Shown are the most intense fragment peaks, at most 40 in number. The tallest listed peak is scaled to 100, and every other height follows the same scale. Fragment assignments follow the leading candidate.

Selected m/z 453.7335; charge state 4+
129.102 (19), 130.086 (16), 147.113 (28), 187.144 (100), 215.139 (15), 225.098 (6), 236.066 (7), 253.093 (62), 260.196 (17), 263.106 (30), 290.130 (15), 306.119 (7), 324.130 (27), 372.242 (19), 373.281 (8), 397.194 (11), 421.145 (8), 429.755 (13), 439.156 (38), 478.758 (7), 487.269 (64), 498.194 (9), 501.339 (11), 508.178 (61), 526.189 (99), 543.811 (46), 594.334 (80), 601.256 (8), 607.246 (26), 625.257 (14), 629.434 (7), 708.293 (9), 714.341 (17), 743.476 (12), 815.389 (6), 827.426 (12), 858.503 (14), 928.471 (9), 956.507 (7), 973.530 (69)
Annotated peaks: 147.113 y1 +K, 260.196 y2 +L, 373.281 y3 +I, 187.144 y3^2+, 501.339 y4 +Q, 629.434 y5 +K, 743.476 y6 +N, 372.242 y6^2+, 858.503 y7 +D, 429.755 y7^2+, 973.530 y8 +D, 487.269 y8^2+, 543.811 y9^2+ +I, 594.334 y10^2+ +T, 253.093 b2 +DH, 324.130 b3 +A, 439.156 b4 +D, 526.189 b5 +S, 625.257 b6 +V, 129.102 y1-H2O, 130.086 y1-NH3, 956.507 y8-NH3, 478.758 y8-NH3^2+, 306.119 b3-H2O, 421.145 b4-H2O, 508.178 b5-H2O, 607.246 b6-H2O, 708.293 b7-H2O, 225.098 a2, 498.194 a5, 215.139 TI internal
First choice: DHADSVTIDDNKQILK 99%
Formula: C76H126N22O29
Source protein: Kinesin-like protein KIF6 (KIF6, Q6ZMV9)
Protein positions: 568-583
Residues the ladder does not order: D1-H2

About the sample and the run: This sample is of Homo sapiens origin. The proteins underwent trypsin digestion. Tandem mass spectra were obtained by HCD.